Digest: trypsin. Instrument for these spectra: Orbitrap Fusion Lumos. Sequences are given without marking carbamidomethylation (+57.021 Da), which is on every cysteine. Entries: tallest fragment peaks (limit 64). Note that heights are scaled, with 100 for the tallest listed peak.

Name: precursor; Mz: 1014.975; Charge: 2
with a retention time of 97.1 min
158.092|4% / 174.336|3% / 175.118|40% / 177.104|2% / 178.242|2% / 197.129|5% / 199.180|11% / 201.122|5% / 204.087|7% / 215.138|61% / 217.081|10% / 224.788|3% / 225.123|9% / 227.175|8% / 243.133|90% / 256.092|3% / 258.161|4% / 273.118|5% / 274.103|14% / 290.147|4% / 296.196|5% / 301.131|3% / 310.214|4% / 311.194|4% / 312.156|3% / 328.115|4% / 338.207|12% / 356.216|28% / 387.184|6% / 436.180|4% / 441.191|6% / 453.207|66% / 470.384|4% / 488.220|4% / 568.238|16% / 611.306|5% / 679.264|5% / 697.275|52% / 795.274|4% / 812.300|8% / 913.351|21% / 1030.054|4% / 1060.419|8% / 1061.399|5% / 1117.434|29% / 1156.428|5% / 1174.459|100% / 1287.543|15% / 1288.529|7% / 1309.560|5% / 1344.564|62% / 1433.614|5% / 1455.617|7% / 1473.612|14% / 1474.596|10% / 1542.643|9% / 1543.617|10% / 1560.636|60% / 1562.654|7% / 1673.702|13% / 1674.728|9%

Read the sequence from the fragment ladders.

Precursor neutral mass is 2027.935 Da (m/z 1014.975, charge state 2+).

y ladder (C-terminus first), start = water + proton (19.018):
y1 175.118: +156.100 = R
y2 290.147: +115.029 = D
y3 453.207: +163.060 = Y
y4 568.238: +115.031 = D
y5 697.275: +129.037 = E
y6 812.300: +115.025 = D
y7 913.351: +101.051 = T
y8 1060.419: +147.068 = F
y9 1117.434: +57.015 = G
y10 1174.459: +57.025 = G
y11 1287.543: +113.084 = L/I
y12 1344.564: +57.021 = G
y13 1473.612: +129.048 = E
y14 1560.636: +87.024 = S
End of the y ladder to MH+: 468.31 = a gap (residues unknown)

From the N-terminus, the b series, with one proton (1.007) as its origin:
b2 243.133: +242.126 = a gap that may be E + L/I, or K + N (this step gives no order)
b3 356.216: +113.083 = L/I

From b 356.216, y 1560.636 and the neutral mass: 113.10 = L/I

Reading, N- to C-terminus: [242.126 Da]LLSEGLGGFTDEDYDR (unresolved stretches are given as masses). L stands for leucine or isoleucine, which have the same mass.

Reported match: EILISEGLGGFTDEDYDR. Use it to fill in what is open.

The gap of 242.126 is EI, calculated 242.127.
The peptide's calculated mass is 2027.932 Da.

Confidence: high, 99%
Annotated peaks:
1174.459	y10
243.133	b2
453.207	y3
1344.564	y12
215.138	a2
1560.636	y14
697.275	y5
175.118	y1
1117.434	y9
356.216	b3
913.351	y7
568.238	y4
1287.543	y11
1473.612	y13
274.103	int. SEG
338.207	b3-H2O
199.180	int. IL-CO
217.081	int. SE
1543.617	y14-NH3
225.123	b2-H2O
1542.643	y14-H2O
812.300	y6
227.175	int. IL
1060.419	y8
387.184	int. ISEG
679.264	y5-H2O
201.122	int. IS
273.118	y2-NH3
290.147	y2
436.180	y3-NH3
795.274	y6-NH3
158.092	y1-NH3
256.092	int. SEG-H2O